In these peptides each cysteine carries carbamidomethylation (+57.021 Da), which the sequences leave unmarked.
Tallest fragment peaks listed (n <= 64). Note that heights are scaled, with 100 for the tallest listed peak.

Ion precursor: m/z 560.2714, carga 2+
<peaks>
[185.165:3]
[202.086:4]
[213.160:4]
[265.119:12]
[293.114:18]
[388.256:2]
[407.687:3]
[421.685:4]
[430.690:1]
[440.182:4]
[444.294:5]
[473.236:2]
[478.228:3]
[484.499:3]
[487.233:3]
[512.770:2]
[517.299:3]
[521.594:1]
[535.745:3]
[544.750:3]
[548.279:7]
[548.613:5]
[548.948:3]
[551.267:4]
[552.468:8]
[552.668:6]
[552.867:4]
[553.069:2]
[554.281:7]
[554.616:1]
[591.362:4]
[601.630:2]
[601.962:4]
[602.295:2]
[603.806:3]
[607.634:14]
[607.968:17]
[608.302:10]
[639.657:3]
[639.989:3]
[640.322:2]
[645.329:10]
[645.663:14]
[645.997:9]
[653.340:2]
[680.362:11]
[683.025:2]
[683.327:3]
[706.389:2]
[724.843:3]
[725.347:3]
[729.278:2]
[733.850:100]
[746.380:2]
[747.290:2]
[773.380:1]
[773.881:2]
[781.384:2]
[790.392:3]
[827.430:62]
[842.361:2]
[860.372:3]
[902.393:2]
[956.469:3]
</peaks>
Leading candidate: YEFYEGIAK
Reliability: 99%
Mods: none
Molecular formula: C54H74N10O16
Theoretical neutral mass: 1118.5284 Da
Error: -0.2 ppm
Bond coverage: 6 of 8
Observed mass: 1118.528 Da
Order not fixed by the main ion series: G6-I7, A8-K9
Explained peaks:
y7	827.430
b2	293.114
a2	265.119
y6	680.362
precursor-18^2	551.267
b3	440.182
y5	517.299
y8	956.469
y4	388.256
b7	902.393

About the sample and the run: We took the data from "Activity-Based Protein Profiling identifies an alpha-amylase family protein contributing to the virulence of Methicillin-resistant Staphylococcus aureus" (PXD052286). Sample: Staphylococcus aureus. Sample conditions: strain: USA300 JE2; material: cells; medium: tryptic soy agar with 100 mM MgCl2; time: 24 h growth; extract: streptavidin enrichment of probe-labelled proteins. Enzyme: trypsin. Spectra were recorded on LTQ Orbitrap using CID fragmentation.